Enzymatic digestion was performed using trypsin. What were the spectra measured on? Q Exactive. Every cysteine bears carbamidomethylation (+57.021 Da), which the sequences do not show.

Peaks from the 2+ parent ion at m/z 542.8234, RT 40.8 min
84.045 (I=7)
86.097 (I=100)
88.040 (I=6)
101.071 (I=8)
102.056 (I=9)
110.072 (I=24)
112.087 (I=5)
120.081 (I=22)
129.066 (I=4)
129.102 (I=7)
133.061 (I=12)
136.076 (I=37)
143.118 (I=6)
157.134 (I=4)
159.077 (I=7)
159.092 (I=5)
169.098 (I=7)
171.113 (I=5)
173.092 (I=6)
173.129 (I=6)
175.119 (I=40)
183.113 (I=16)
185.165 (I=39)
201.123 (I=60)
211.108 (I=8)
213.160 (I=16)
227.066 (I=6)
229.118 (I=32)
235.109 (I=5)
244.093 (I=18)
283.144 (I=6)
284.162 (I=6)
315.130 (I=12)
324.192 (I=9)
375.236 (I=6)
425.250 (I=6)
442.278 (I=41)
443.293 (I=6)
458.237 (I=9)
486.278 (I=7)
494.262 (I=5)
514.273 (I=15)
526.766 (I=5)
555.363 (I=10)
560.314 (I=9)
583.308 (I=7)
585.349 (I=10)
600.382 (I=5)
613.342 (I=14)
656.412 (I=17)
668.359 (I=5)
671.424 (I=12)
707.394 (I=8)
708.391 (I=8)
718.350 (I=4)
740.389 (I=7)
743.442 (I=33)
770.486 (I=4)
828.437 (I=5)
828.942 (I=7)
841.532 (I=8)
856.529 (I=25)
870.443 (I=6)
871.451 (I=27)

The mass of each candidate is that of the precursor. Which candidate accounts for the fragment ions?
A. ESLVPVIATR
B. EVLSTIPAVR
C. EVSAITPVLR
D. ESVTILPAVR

Choice B (EVLSTIPAVR). Matched b and y ion counts: 2 for A, 7 for B, 3 for C and 3 for D.

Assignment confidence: near certain
Peak identities: 84.045 (immonium E-18); 86.097 (immonium L/I); 102.056 (a1); 112.087 (immonium R-17); 143.118 (int(AV-28)); 169.098 (int(PA)); 171.113 (int(AV)); 175.119 (y1); 185.165 (int(VL-28)); 201.123 (a2); 211.108 (b2-18); 213.160 (int(VL)); 229.118 (b2); 324.192 (b3-18); 425.250 (y4-17); 442.278 (y4); 555.363 (y5); 656.412 (y6); 743.442 (y7); 856.529 (y8)